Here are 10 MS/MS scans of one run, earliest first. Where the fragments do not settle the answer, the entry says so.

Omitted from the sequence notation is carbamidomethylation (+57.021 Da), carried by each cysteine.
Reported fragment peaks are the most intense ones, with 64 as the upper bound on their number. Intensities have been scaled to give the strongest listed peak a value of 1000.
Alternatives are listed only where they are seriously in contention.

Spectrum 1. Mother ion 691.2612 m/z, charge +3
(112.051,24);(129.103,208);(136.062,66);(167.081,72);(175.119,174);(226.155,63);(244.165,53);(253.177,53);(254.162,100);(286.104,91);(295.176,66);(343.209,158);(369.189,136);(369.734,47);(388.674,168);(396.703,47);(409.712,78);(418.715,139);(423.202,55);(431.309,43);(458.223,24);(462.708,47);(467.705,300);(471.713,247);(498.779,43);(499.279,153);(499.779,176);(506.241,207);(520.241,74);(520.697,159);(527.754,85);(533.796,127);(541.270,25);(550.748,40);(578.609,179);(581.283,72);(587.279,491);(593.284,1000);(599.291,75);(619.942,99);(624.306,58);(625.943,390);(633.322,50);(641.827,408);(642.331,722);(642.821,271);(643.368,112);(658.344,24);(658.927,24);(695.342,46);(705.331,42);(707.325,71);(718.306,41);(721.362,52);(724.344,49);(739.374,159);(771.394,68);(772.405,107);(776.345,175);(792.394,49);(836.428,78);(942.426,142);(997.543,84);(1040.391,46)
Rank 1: RPDHSGGS(ph)PS(ph)PPTS(ph)EPAR
Estimated confidence: 80%
Not ruled out: RPDHSGGS(ph)PS(ph)PPT(ph)SEPAR (confidence 15%)
Positional isomers that this scan does not fully resolve.
Assignments, taking the likeliest candidate:
(112.051,24) = ?;(129.103,208) = ?;(136.062,66) = ?;(167.081,72) = ?;(175.119,174) = y1;(226.155,63) = ?;(244.165,53) = ?;(253.177,53) = ?;(254.162,100) = b2;(286.104,91) = ?;(295.176,66) = ?;(343.209,158) = y3;(369.189,136) = b3;(369.734,47) = ?;(388.674,168) = b8-H3PO4++;(396.703,47) = ?;(409.712,78) = ?;(418.715,139) = y8-H3PO4++;(423.202,55) = ?;(431.309,43) = ?;(458.223,24) = ?;(462.708,47) = ?;(467.705,300) = y8++;(471.713,247) = ?;(498.779,43) = ?;(499.279,153) = ?;(499.779,176) = ?;(506.241,207) = b4;(520.241,74) = ?;(520.697,159) = b10-H3PO4++;(527.754,85) = ?;(533.796,127) = ?;(541.270,25) = y5-H3PO4;(550.748,40) = y10-H3PO4++;(578.609,179) = ?;(581.283,72) = ?;(587.279,491) = ?;(593.284,1000) = b5;(599.291,75) = ?;(619.942,99) = ?;(624.306,58) = ?;(625.943,390) = ?;(633.322,50) = ?;(641.827,408) = ?;(642.331,722) = y6-H3PO4;(642.821,271) = ?;(643.368,112) = ?;(658.344,24) = ?;(658.927,24) = ?;(695.342,46) = ?;(705.331,42) = ?;(707.325,71) = b7;(718.306,41) = ?;(721.362,52) = ?;(724.344,49) = ?;(739.374,159) = y7-H3PO4;(771.394,68) = ?;(772.405,107) = ?;(776.345,175) = b8-H3PO4;(792.394,49) = ?;(836.428,78) = y8-H3PO4;(942.426,142) = ?;(997.543,84) = ?;(1040.391,46) = b10-H3PO4

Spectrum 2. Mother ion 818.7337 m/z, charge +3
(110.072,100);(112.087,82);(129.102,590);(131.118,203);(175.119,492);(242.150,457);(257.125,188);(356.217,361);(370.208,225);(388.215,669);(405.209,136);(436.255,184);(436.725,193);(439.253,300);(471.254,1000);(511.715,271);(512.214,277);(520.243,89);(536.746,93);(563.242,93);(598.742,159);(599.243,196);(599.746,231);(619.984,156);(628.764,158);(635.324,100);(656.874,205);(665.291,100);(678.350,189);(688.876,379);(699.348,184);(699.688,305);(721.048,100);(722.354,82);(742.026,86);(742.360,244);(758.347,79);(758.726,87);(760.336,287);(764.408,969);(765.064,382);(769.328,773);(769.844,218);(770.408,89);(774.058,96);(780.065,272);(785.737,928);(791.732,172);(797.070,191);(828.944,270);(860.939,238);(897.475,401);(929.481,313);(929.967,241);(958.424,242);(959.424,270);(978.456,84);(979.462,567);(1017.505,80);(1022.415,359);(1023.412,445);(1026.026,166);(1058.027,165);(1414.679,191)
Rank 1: LQQQHSEQPPLQPS(ph)PVM(ox)TRR via the M+1 peak
Estimated confidence: 90%
Assignments:
(110.072,100) = H immonium;(112.087,82) = R-NH3 immonium;(129.102,590) = ?;(131.118,203) = ?;(175.119,492) = y1;(242.150,457) = b2;(257.125,188) = ?;(356.217,361) = y6-CH4SO++;(370.208,225) = b3;(388.215,669) = y6++;(405.209,136) = ?;(436.255,184) = int. QPPL;(436.725,193) = ?;(439.253,300) = ?;(471.254,1000) = y8-H3PO4++;(511.715,271) = ?;(512.214,277) = ?;(520.243,89) = y8++;(536.746,93) = ?;(563.242,93) = ?;(598.742,159) = ?;(599.243,196) = ?;(599.746,231) = ?;(619.984,156) = ?;(628.764,158) = ?;(635.324,100) = b5;(656.874,205) = ?;(665.291,100) = ?;(678.350,189) = ?;(688.876,379) = y12-H3PO4++;(699.348,184) = b12-NH3++;(699.688,305) = ?;(721.048,100) = ?;(722.354,82) = b6;(742.026,86) = ?;(742.360,244) = ?;(758.347,79) = ?;(758.726,87) = ?;(760.336,287) = ?;(764.408,969) = ?;(765.064,382) = ?;(769.328,773) = ?;(769.844,218) = ?;(770.408,89) = ?;(774.058,96) = ?;(780.065,272) = ?;(785.737,928) = p-H3PO4+++;(791.732,172) = ?;(797.070,191) = ?;(828.944,270) = ?;(860.939,238) = y15-H3PO4++;(897.475,401) = ?;(929.481,313) = y16-H3PO4++;(929.967,241) = ?;(958.424,242) = ?;(959.424,270) = ?;(978.456,84) = y16++;(979.462,567) = b8;(1017.505,80) = ?;(1022.415,359) = ?;(1023.412,445) = ?;(1026.026,166) = ?;(1058.027,165) = ?;(1414.679,191) = b12

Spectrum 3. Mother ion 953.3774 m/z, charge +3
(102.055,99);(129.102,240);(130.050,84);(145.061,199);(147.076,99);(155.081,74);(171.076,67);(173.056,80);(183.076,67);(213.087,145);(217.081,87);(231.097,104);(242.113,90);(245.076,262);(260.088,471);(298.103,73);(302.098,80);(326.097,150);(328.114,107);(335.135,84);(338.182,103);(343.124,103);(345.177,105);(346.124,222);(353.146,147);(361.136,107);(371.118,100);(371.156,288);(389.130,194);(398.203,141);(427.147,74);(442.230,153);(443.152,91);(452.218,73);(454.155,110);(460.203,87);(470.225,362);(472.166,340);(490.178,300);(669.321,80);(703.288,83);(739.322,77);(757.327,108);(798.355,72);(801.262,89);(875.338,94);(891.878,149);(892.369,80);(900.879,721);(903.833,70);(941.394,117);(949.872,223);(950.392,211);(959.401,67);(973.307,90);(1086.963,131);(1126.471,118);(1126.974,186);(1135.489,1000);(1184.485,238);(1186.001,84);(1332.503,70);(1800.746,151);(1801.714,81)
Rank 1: SGDETPGSEVPGDKAAEEQGDDQDS(ph)EK via the M+1 peak
Estimated confidence: 90%
Assignments:
(102.055,99) = E immonium;(129.102,240) = y1-H2O;(130.050,84) = ?;(145.061,199) = b2;(147.076,99) = ?;(155.081,74) = int. PG;(171.076,67) = ?;(173.056,80) = int. GD;(183.076,67) = ?;(213.087,145) = int. ET-H2O;(217.081,87) = int. SE;(231.097,104) = int. ET;(242.113,90) = int. PGS;(245.076,262) = int. DE;(260.088,471) = b3;(298.103,73) = ?;(302.098,80) = int. GDE;(326.097,150) = ?;(328.114,107) = int. DET-H2O;(335.135,84) = ?;(338.182,103) = ?;(343.124,103) = ?;(345.177,105) = y3-H3PO4;(346.124,222) = int. DET;(353.146,147) = ?;(361.136,107) = a4;(371.118,100) = b4-H2O;(371.156,288) = int. PGSE;(389.130,194) = b4;(398.203,141) = int. PGDK;(427.147,74) = ?;(442.230,153) = ?;(443.152,91) = y3;(452.218,73) = ?;(454.155,110) = ?;(460.203,87) = y4-H3PO4;(470.225,362) = int. PGSEV;(472.166,340) = b5-H2O;(490.178,300) = b5;(669.321,80) = ?;(703.288,83) = y6-H3PO4;(739.322,77) = ?;(757.327,108) = ?;(798.355,72) = ?;(801.262,89) = y6;(875.338,94) = y8-H3PO4;(891.878,149) = ?;(892.369,80) = ?;(900.879,721) = y17-H3PO4++;(903.833,70) = ?;(941.394,117) = b10-H2O;(949.872,223) = y17++;(950.392,211) = ?;(959.401,67) = b10;(973.307,90) = y8;(1086.963,131) = y21-H3PO4++;(1126.471,118) = ?;(1126.974,186) = ?;(1135.489,1000) = y22-H3PO4++;(1184.485,238) = y22++;(1186.001,84) = y23-H3PO4++;(1332.503,70) = y12-H3PO4;(1800.746,151) = y17-H3PO4;(1801.714,81) = ?

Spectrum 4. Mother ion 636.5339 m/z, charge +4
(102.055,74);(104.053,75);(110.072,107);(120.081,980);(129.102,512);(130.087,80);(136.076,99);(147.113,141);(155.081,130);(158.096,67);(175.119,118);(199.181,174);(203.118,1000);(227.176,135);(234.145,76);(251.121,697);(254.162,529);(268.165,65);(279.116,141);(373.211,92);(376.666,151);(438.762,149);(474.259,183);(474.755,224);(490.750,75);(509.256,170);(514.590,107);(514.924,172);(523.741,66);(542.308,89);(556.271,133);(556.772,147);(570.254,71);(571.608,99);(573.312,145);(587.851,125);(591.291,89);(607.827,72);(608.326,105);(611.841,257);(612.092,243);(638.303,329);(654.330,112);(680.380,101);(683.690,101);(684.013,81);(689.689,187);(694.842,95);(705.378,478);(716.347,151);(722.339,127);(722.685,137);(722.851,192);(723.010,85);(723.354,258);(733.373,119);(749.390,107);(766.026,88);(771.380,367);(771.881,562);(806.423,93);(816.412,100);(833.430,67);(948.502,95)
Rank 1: FMEQSRS(ph)PSVS(ph)PSKQPVSTSSK via the M+2 peak
Estimated confidence: 55%
Not ruled out: FMEQS(ph)RSPSVS(ph)PSKQPVSTSSK via the M+2 peak (confidence 15%); FMEQSRSPS(ph)VS(ph)PSKQPVSTSSK via the M+2 peak (confidence 10%)
Positional isomers that this scan does not fully resolve.
Assignments, taking the likeliest candidate:
(102.055,74) = E immonium;(104.053,75) = M immonium;(110.072,107) = ?;(120.081,980) = F immonium;(129.102,512) = y1-H2O;(130.087,80) = y1-NH3;(136.076,99) = ?;(147.113,141) = y1;(155.081,130) = ?;(158.096,67) = ?;(175.119,118) = ?;(199.181,174) = ?;(203.118,1000) = ?;(227.176,135) = ?;(234.145,76) = y2;(251.121,697) = a2;(254.162,529) = ?;(268.165,65) = ?;(279.116,141) = b2;(373.211,92) = ?;(376.666,151) = ?;(438.762,149) = ?;(474.259,183) = ?;(474.755,224) = ?;(490.750,75) = ?;(509.256,170) = y5;(514.590,107) = ?;(514.924,172) = ?;(523.741,66) = ?;(542.308,89) = ?;(556.271,133) = ?;(556.772,147) = ?;(570.254,71) = ?;(571.608,99) = ?;(573.312,145) = y11++;(587.851,125) = ?;(591.291,89) = ?;(607.827,72) = y12-H3PO4++;(608.326,105) = y6;(611.841,257) = ?;(612.092,243) = ?;(638.303,329) = ?;(654.330,112) = ?;(680.380,101) = ?;(683.690,101) = ?;(684.013,81) = ?;(689.689,187) = ?;(694.842,95) = ?;(705.378,478) = y7;(716.347,151) = ?;(722.339,127) = ?;(722.685,137) = ?;(722.851,192) = ?;(723.010,85) = ?;(723.354,258) = ?;(733.373,119) = ?;(749.390,107) = ?;(766.026,88) = ?;(771.380,367) = ?;(771.881,562) = ?;(806.423,93) = ?;(816.412,100) = y8-NH3;(833.430,67) = y8;(948.502,95) = ?

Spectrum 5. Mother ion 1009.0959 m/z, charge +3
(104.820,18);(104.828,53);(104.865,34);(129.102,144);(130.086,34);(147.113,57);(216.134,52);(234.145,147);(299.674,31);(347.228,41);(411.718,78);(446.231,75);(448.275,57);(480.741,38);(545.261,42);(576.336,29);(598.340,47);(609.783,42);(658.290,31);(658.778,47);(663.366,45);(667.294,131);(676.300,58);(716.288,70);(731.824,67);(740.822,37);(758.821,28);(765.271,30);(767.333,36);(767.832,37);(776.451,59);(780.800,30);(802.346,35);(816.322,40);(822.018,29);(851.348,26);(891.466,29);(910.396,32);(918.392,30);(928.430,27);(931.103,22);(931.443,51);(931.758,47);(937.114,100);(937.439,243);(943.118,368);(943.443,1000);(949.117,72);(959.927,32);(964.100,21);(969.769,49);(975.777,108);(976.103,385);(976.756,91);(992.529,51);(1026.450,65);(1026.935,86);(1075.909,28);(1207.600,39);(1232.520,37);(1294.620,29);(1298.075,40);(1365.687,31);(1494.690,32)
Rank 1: RGLRDSHS(ph)S(ph)EEDEASSQTDLSQTISK via the M+2 peak
Estimated confidence: 85%
Not ruled out: RGLRDS(ph)HSS(ph)EEDEASSQTDLSQTISK via the M+2 peak (confidence 10%)
Positional isomers that this scan does not fully resolve.
Assignments, taking the likeliest candidate:
(104.820,18) = ?;(104.828,53) = ?;(104.865,34) = ?;(129.102,144) = y1-H2O;(130.086,34) = y1-NH3;(147.113,57) = y1;(216.134,52) = y2-H2O;(234.145,147) = y2;(299.674,31) = b5++;(347.228,41) = y3;(411.718,78) = b7++;(446.231,75) = b8-H3PO4++;(448.275,57) = y4;(480.741,38) = ?;(545.261,42) = ?;(576.336,29) = y5;(598.340,47) = b5;(609.783,42) = ?;(658.290,31) = ?;(658.778,47) = b11-H3PO4++;(663.366,45) = y6;(667.294,131) = ?;(676.300,58) = ?;(716.288,70) = b12-H3PO4++;(731.824,67) = ?;(740.822,37) = ?;(758.821,28) = ?;(765.271,30) = b12++;(767.333,36) = ?;(767.832,37) = ?;(776.451,59) = y7;(780.800,30) = b13-H3PO4++;(802.346,35) = ?;(816.322,40) = b14-H3PO4++;(822.018,29) = ?;(851.348,26) = ?;(891.466,29) = y8;(910.396,32) = ?;(918.392,30) = ?;(928.430,27) = ?;(931.103,22) = ?;(931.443,51) = ?;(931.758,47) = ?;(937.114,100) = ?;(937.439,243) = ?;(943.118,368) = ?;(943.443,1000) = ?;(949.117,72) = ?;(959.927,32) = ?;(964.100,21) = ?;(969.769,49) = ?;(975.777,108) = p-H3PO4+++;(976.103,385) = p-H3PO4+++ isotope;(976.756,91) = ?;(992.529,51) = y9;(1026.450,65) = ?;(1026.935,86) = ?;(1075.909,28) = ?;(1207.600,39) = y11;(1232.520,37) = ?;(1294.620,29) = ?;(1298.075,40) = ?;(1365.687,31) = y13;(1494.690,32) = ?

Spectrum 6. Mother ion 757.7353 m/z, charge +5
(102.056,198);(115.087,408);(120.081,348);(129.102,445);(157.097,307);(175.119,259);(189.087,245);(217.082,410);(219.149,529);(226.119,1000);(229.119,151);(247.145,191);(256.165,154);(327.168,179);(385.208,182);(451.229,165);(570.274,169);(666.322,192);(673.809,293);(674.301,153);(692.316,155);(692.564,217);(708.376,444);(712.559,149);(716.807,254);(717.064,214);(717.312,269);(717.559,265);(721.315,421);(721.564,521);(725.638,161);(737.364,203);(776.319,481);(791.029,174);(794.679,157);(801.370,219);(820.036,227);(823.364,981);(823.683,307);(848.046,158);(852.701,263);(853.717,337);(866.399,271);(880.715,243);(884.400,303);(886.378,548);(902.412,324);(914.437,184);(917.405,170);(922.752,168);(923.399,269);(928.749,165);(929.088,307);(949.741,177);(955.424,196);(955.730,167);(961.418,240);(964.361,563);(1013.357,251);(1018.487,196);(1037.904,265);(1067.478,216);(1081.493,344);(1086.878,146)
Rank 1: VGVEASEETPQTS(ph)SSSARPGTPSDHQSQEASQFER via the M+1 peak
Estimated confidence: 15%
Not ruled out: VGVEASEETPQTSS(ph)SSARPGTPSDHQSQEASQFER via the M+1 peak (confidence 15%); VGVEASEETPQTSSSSARPGT(ph)PSDHQSQEASQFER via the M+1 peak (confidence 15%); VGVEASEETPQTSSS(ph)SARPGTPSDHQSQEASQFER via the M+1 peak (confidence 15%)
Positional isomers that this scan does not fully resolve.
Assignments, taking the likeliest candidate:
(102.056,198) = E immonium;(115.087,408) = ?;(120.081,348) = F immonium;(129.102,445) = a2;(157.097,307) = b2;(175.119,259) = y1;(189.087,245) = ?;(217.082,410) = ?;(219.149,529) = ?;(226.119,1000) = y3++;(229.119,151) = ?;(247.145,191) = ?;(256.165,154) = b3;(327.168,179) = int. TPQ;(385.208,182) = b4;(451.229,165) = y3;(570.274,169) = ?;(666.322,192) = y5;(673.809,293) = y11++;(674.301,153) = ?;(692.316,155) = ?;(692.564,217) = ?;(708.376,444) = ?;(712.559,149) = ?;(716.807,254) = ?;(717.064,214) = ?;(717.312,269) = ?;(717.559,265) = ?;(721.315,421) = ?;(721.564,521) = ?;(725.638,161) = ?;(737.364,203) = y6;(776.319,481) = ?;(791.029,174) = ?;(794.679,157) = ?;(801.370,219) = b8;(820.036,227) = ?;(823.364,981) = y14++;(823.683,307) = ?;(848.046,158) = ?;(852.701,263) = y23+++;(853.717,337) = ?;(866.399,271) = y7;(880.715,243) = ?;(884.400,303) = b9-H2O;(886.378,548) = y24+++;(902.412,324) = b9;(914.437,184) = ?;(917.405,170) = ?;(922.752,168) = ?;(923.399,269) = ?;(928.749,165) = ?;(929.088,307) = ?;(949.741,177) = ?;(955.424,196) = ?;(955.730,167) = ?;(961.418,240) = y26+++;(964.361,563) = ?;(1013.357,251) = ?;(1018.487,196) = ?;(1037.904,265) = ?;(1067.478,216) = ?;(1081.493,344) = y9;(1086.878,146) = ?

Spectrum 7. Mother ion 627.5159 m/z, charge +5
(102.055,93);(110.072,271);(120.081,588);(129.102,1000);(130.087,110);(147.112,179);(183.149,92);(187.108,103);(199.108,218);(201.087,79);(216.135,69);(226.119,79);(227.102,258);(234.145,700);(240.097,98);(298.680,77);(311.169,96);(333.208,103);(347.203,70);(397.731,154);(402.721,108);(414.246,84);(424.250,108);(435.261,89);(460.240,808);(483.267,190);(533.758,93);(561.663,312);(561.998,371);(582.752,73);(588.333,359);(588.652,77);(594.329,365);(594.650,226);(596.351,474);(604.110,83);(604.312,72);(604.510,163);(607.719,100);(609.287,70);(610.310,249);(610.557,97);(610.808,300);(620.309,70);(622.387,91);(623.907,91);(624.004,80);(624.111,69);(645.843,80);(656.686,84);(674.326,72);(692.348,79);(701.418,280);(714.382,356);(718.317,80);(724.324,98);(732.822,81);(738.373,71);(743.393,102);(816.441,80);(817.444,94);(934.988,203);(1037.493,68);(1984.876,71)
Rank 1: ERKS(ph)LPEEDVAEIQHAEEFLIKPESK via the M+2 peak
Estimated confidence: 99%
Assignments:
(102.055,93) = a1;(110.072,271) = H immonium;(120.081,588) = F immonium;(129.102,1000) = y1-H2O;(130.087,110) = y1-NH3;(147.112,179) = y1;(183.149,92) = ?;(187.108,103) = ?;(199.108,218) = int. PE-CO;(201.087,79) = int. AE;(216.135,69) = y2-H2O;(226.119,79) = ?;(227.102,258) = int. PE;(234.145,700) = y2;(240.097,98) = ?;(298.680,77) = b5-H3PO4++;(311.169,96) = ?;(333.208,103) = ?;(347.203,70) = b6-H3PO4++;(397.731,154) = ?;(402.721,108) = ?;(414.246,84) = b3;(424.250,108) = ?;(435.261,89) = ?;(460.240,808) = y4;(483.267,190) = b4-H3PO4;(533.758,93) = b9-H3PO4++;(561.663,312) = ?;(561.998,371) = ?;(582.752,73) = b9++;(588.333,359) = y5;(588.652,77) = ?;(594.329,365) = ?;(594.650,226) = ?;(596.351,474) = b5-H3PO4;(604.110,83) = ?;(604.312,72) = ?;(604.510,163) = ?;(607.719,100) = ?;(609.287,70) = ?;(610.310,249) = ?;(610.557,97) = ?;(610.808,300) = ?;(620.309,70) = ?;(622.387,91) = ?;(623.907,91) = ?;(624.004,80) = ?;(624.111,69) = ?;(645.843,80) = y11++;(656.686,84) = y17+++;(674.326,72) = ?;(692.348,79) = ?;(701.418,280) = y6;(714.382,356) = y12++;(718.317,80) = ?;(724.324,98) = b18+++;(732.822,81) = ?;(738.373,71) = ?;(743.393,102) = ?;(816.441,80) = ?;(817.444,94) = ?;(934.988,203) = y16++;(1037.493,68) = ?;(1984.876,71) = ?

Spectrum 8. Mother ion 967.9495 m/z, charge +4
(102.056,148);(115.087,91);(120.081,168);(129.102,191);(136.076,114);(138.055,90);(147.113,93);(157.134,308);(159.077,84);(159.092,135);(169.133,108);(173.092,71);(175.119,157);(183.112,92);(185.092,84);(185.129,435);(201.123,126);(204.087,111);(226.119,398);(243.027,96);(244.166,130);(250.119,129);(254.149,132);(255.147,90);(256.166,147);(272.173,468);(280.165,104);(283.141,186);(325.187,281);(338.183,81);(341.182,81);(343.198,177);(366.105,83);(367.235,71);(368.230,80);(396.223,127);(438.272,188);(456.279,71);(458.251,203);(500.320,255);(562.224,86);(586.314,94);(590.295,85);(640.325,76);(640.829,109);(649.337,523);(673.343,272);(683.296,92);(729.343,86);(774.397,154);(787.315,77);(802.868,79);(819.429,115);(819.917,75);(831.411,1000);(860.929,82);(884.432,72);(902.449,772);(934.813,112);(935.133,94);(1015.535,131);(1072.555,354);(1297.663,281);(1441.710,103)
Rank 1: ALASIYSPDHSSNNFSSS(ph)PSTPVGSPQGLAGTSQWPR via the M+1 peak
Estimated confidence: 45%
Not ruled out: ALASIYSPDHSSNNFSSSPST(ph)PVGSPQGLAGTSQWPR via the M+1 peak (confidence 20%); ALASIYSPDHSSNNFSS(ph)SPSTPVGSPQGLAGTSQWPR via the M+1 peak (confidence 10%); ALASIYSPDHSSNNFS(ph)SSPSTPVGSPQGLAGTSQWPR via the M+1 peak (confidence 10%)
Positional isomers that this scan does not fully resolve.
Assignments, taking the likeliest candidate:
(102.056,148) = ?;(115.087,91) = ?;(120.081,168) = F immonium;(129.102,191) = ?;(136.076,114) = Y immonium;(138.055,90) = ?;(147.113,93) = ?;(157.134,308) = a2;(159.077,84) = int. AS;(159.092,135) = W immonium;(169.133,108) = ?;(173.092,71) = ?;(175.119,157) = y1;(183.112,92) = int. SI-H2O;(185.092,84) = int. SP;(185.129,435) = b2;(201.123,126) = int. SI;(204.087,111) = ?;(226.119,398) = int. PQ;(243.027,96) = ?;(244.166,130) = ?;(250.119,129) = ?;(254.149,132) = int. PVG;(255.147,90) = y2-NH3;(256.166,147) = b3;(272.173,468) = y2;(280.165,104) = ?;(283.141,186) = int. PQG;(325.187,281) = b4-H2O;(338.183,81) = ?;(341.182,81) = int. PVGS;(343.198,177) = b4;(366.105,83) = ?;(367.235,71) = ?;(368.230,80) = ?;(396.223,127) = int. PQGL;(438.272,188) = b5-H2O;(456.279,71) = b5;(458.251,203) = y3;(500.320,255) = ?;(562.224,86) = ?;(586.314,94) = y4;(590.295,85) = ?;(640.325,76) = y12-H2O++;(640.829,109) = y12-NH3++;(649.337,523) = y12++;(673.343,272) = y5;(683.296,92) = ?;(729.343,86) = b14++;(774.397,154) = y6;(787.315,77) = ?;(802.868,79) = b15++;(819.429,115) = y16++;(819.917,75) = ?;(831.411,1000) = y7;(860.929,82) = ?;(884.432,72) = y8-H2O;(902.449,772) = y8;(934.813,112) = ?;(935.133,94) = ?;(1015.535,131) = y9;(1072.555,354) = y10;(1297.663,281) = y12;(1441.710,103) = y14

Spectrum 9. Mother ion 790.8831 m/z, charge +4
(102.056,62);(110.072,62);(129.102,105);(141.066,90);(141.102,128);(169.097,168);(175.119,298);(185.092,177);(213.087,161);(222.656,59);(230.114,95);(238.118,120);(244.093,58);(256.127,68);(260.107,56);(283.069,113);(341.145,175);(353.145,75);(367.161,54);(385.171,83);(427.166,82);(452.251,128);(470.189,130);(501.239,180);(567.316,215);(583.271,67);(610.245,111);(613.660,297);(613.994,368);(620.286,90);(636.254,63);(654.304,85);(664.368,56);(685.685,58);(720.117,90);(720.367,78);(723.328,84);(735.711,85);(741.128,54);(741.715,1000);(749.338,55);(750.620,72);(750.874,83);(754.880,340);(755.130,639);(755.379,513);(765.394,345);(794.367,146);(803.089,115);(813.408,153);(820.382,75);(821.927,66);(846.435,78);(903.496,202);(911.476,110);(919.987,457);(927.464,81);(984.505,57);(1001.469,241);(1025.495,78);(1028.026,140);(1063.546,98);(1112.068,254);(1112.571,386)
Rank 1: TT(ph)PDQELAPASEPVWERPWSVEEIRR via the M+2 peak
Estimated confidence: 80%
Not ruled out: T(ph)TPDQELAPASEPVWERPWSVEEIRR via the M+2 peak (confidence 10%)
Positional isomers that this scan does not fully resolve.
Assignments, taking the likeliest candidate:
(102.056,62) = E immonium;(110.072,62) = ?;(129.102,105) = ?;(141.066,90) = ?;(141.102,128) = ?;(169.097,168) = ?;(175.119,298) = y1;(185.092,177) = b2-H3PO4;(213.087,161) = ?;(222.656,59) = y3++;(230.114,95) = ?;(238.118,120) = int. PAS-H2O;(244.093,58) = ?;(256.127,68) = int. PAS;(260.107,56) = ?;(283.069,113) = b2;(341.145,175) = int. PDQ;(353.145,75) = ?;(367.161,54) = ?;(385.171,83) = int. PASE;(427.166,82) = ?;(452.251,128) = ?;(470.189,130) = int. PDQE;(501.239,180) = ?;(567.316,215) = ?;(583.271,67) = int. PDQEL;(610.245,111) = ?;(613.660,297) = y14+++;(613.994,368) = y14+++ isotope;(620.286,90) = ?;(636.254,63) = ?;(654.304,85) = ?;(664.368,56) = y10++;(685.685,58) = y16+++;(720.117,90) = ?;(720.367,78) = y11-NH3++;(723.328,84) = ?;(735.711,85) = ?;(741.128,54) = ?;(741.715,1000) = y18+++;(749.338,55) = ?;(750.620,72) = ?;(750.874,83) = ?;(754.880,340) = ?;(755.130,639) = ?;(755.379,513) = ?;(765.394,345) = y19+++;(794.367,146) = ?;(803.089,115) = y20+++;(813.408,153) = y12-NH3++;(820.382,75) = ?;(821.927,66) = y12++;(846.435,78) = ?;(903.496,202) = ?;(911.476,110) = y14-NH3++;(919.987,457) = y14++;(927.464,81) = ?;(984.505,57) = y15++;(1001.469,241) = ?;(1025.495,78) = ?;(1028.026,140) = y16++;(1063.546,98) = y17++;(1112.068,254) = y18++;(1112.571,386) = y18++ isotope

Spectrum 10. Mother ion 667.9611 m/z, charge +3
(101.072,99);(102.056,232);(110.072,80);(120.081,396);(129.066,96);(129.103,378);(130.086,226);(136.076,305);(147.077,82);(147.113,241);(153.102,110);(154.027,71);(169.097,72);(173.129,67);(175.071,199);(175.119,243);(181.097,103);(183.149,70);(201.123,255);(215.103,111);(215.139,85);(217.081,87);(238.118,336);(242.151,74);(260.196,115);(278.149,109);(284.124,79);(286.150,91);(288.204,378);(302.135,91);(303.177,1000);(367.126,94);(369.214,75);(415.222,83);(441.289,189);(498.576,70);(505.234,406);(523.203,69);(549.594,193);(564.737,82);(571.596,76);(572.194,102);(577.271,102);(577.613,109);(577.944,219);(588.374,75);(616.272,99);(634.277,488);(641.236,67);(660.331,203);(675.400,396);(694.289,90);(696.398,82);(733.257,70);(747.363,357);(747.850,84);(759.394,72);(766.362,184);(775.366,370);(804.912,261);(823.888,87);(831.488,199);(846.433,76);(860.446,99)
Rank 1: VDSLVSLS(ph)EEDLESDQR via the M+1 peak
Estimated confidence: 55%
Not ruled out: VDSLVS(ph)LSEEDLESDQR via the M+1 peak (confidence 45%)
Positional isomers that this scan does not fully resolve.
Assignments, taking the likeliest candidate:
(101.072,99) = Q immonium;(102.056,232) = E immonium;(110.072,80) = ?;(120.081,396) = ?;(129.066,96) = ?;(129.103,378) = ?;(130.086,226) = ?;(136.076,305) = ?;(147.077,82) = ?;(147.113,241) = ?;(153.102,110) = ?;(154.027,71) = ?;(169.097,72) = ?;(173.129,67) = ?;(175.071,199) = ?;(175.119,243) = y1;(181.097,103) = ?;(183.149,70) = ?;(201.123,255) = ?;(215.103,111) = b2;(215.139,85) = ?;(217.081,87) = ?;(238.118,336) = ?;(242.151,74) = ?;(260.196,115) = ?;(278.149,109) = ?;(284.124,79) = b3-H2O;(286.150,91) = y2-NH3;(288.204,378) = ?;(302.135,91) = b3;(303.177,1000) = y2;(367.126,94) = ?;(369.214,75) = ?;(415.222,83) = b4;(441.289,189) = ?;(498.576,70) = ?;(505.234,406) = y4;(523.203,69) = ?;(549.594,193) = ?;(564.737,82) = ?;(571.596,76) = ?;(572.194,102) = ?;(577.271,102) = ?;(577.613,109) = ?;(577.944,219) = ?;(588.374,75) = ?;(616.272,99) = y5-H2O;(634.277,488) = y5;(641.236,67) = ?;(660.331,203) = ?;(675.400,396) = ?;(694.289,90) = ?;(696.398,82) = b7-H2O;(733.257,70) = ?;(747.363,357) = y6;(747.850,84) = ?;(759.394,72) = ?;(766.362,184) = ?;(775.366,370) = ?;(804.912,261) = ?;(823.888,87) = ?;(831.488,199) = ?;(846.433,76) = ?;(860.446,99) = ?

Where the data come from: The sample derives from Homo sapiens. Recorded for this sample: health: multiple myeloma; strain: MM.1S; extract: phosphopeptide enrichment (Fe3+-IMAC). Digested with trypsin. Instrument = Q Exactive Plus; fragmentation = HCD.